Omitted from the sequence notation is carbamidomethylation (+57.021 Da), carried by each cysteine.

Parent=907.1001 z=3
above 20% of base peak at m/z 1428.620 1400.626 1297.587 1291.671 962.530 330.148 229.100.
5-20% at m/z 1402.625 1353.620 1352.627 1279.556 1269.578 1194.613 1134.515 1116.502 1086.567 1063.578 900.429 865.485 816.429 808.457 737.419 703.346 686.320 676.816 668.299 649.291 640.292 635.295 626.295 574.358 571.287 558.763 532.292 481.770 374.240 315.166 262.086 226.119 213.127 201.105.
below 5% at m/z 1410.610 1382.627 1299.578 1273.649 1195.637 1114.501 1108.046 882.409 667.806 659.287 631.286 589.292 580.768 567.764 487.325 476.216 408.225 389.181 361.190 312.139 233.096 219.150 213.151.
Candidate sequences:
1. ENKGDRAEFSYMPMTPGAYSINIK, probability 99%
Elemental formula: C119H183N31O38S2; Error: +0.1 ppm; Explained intensity: 76%; Cleavages seen: 12 of 23; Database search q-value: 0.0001; Protein: Filamin-A (DPMN_032751, A0A9D4RKE0); Protein positions: 121-144; Protein's organism: Dreissena polymorpha
Marked peaks:
* 962.530 = y9
* 1291.671 = y12
* 1428.620 = b12
* 330.148 = internal PMT
* 1400.626 = a12
* 229.100 = internal MP
* 1297.587 = b11
* 481.770 = y9++
* 1063.578 = y10
* 201.105 = internal MP-CO
* 865.485 = y8
* 1269.578 = a11
* 737.419 = y6
* 226.119 = internal PGA
* 574.358 = y5
* 374.240 = y3
* 703.346 = y13-NH3++
* 1116.502 = b10-H2O
* 1134.515 = b10
* 1194.613 = y11
* 640.292 = b11-H2O++
* 808.457 = y7
* 649.291 = b11++
* 315.166 = internal SIN
* 532.292 = y10++
* 558.763 = b10-H2O++
* 1410.610 = b12-H2O
* 567.764 = b10++
* 476.216 = internal PGAYS
* 487.325 = y4
* 233.096 = internal MT
* 389.181 = internal PGAY
* 312.139 = internal PMT-H2O
* 1273.649 = y12-H2O
* 882.409 = b8-H2O

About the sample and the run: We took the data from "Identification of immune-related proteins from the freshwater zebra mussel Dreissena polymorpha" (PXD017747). Organism: Dreissena polymorpha. Proteolysis was carried out with trypsin. Instrument used: Q Exactive HF.